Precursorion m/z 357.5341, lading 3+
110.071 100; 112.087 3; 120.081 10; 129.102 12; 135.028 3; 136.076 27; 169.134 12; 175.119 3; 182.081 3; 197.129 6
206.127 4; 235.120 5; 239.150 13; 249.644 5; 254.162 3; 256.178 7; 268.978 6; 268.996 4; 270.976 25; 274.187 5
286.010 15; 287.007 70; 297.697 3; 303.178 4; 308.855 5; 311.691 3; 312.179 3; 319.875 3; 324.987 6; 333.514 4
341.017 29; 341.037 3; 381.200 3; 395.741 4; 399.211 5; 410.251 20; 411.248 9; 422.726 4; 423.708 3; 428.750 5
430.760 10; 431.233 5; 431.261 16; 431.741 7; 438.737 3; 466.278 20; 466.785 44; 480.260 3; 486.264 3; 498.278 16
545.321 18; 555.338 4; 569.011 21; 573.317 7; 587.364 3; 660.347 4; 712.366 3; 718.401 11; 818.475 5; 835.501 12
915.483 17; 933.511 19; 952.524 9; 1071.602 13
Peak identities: 274.187 -> y2; 411.248 -> y3; 206.127 -> y3(2+); 498.278 -> y4; 249.644 -> y4(2+); 486.264 -> y8(2+); 256.178 -> b2; 410.251 -> b4; 573.317 -> b5; 660.347 -> b6; 399.211 -> b7(2+); 239.150 -> b2-17; 120.081 -> b2-17(2+); 545.321 -> a5; 381.200 -> int SHR; 110.071 -> imm(H); 112.087 -> imm(R-17); 136.076 -> imm(Y)
Peptide: VRPGYSHRV
Confidence: firm, 99%
Monoisotopic mass: 1069.5781 Da
Precursor mass error: +2.2 ppm
Explained intensity: 35%
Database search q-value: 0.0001
Protein match: Protein associated with UVRAG as autophagy enhancer (RUBCNL, Q9H714)
Residues: 137-145
Precursor neutral mass: 1069.580 Da
Residues the ladder does not order: P3-G4, R8-V9

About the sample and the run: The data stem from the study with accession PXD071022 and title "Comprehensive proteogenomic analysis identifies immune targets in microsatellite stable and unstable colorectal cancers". The sample derives from Homo sapiens. Experimental condition: material: primary tumor tissue (colon); clinical group: colorectal adenocarcinoma; extract: HLA class I peptides (W6/32 immunoprecipitation). Undigested sample; no protease applied. The mass spectrometer was Orbitrap Ascend.